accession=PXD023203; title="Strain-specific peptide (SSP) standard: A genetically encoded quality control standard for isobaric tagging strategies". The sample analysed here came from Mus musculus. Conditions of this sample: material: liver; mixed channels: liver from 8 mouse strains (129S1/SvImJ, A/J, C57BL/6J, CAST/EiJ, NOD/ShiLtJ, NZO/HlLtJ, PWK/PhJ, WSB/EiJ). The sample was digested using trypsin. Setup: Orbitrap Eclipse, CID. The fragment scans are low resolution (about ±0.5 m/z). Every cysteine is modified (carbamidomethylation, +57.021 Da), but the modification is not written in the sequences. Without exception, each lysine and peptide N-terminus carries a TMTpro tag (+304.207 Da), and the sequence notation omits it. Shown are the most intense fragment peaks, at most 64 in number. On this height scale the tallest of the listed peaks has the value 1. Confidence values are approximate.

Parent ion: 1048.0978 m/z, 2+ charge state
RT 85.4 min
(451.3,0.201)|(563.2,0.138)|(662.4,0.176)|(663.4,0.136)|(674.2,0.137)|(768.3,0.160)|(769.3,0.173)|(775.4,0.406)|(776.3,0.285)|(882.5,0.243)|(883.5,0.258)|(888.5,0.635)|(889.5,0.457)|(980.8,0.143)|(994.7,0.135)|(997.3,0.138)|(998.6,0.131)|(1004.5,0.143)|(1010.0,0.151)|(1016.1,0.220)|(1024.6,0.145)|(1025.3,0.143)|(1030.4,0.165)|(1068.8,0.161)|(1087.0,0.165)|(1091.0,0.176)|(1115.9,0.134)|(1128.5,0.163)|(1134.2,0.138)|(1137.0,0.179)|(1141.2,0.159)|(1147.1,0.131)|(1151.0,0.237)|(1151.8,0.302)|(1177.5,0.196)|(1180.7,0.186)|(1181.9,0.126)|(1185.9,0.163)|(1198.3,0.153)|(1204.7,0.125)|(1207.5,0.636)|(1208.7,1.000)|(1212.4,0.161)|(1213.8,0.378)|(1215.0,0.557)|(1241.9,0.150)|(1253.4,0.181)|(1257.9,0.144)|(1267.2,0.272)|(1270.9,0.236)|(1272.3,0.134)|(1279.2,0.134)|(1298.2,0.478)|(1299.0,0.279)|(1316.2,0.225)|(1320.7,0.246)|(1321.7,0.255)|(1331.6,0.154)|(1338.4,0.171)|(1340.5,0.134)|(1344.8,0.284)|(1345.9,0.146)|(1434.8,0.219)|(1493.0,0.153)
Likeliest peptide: EEVLLPLDNPYGK 0.99
PTMs: only the fixed ones
Precursor error: -2.3 ppm
Cleavages seen: 7 of 12
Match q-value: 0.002
Protein: Uricase (Uox, P25688)
Position in protein: 278-290
Order taken from the database: E1-E2, P6-D8, P10-G12
Peak labels:
y8 1207.5
b5 888.5
b5 iso1 889.5
b4 775.4
b8 1213.8
y9 iso1 1321.7
y9 1320.7
y5 882.5
y1 451.3
b3 662.4
y4 768.3
b2 563.2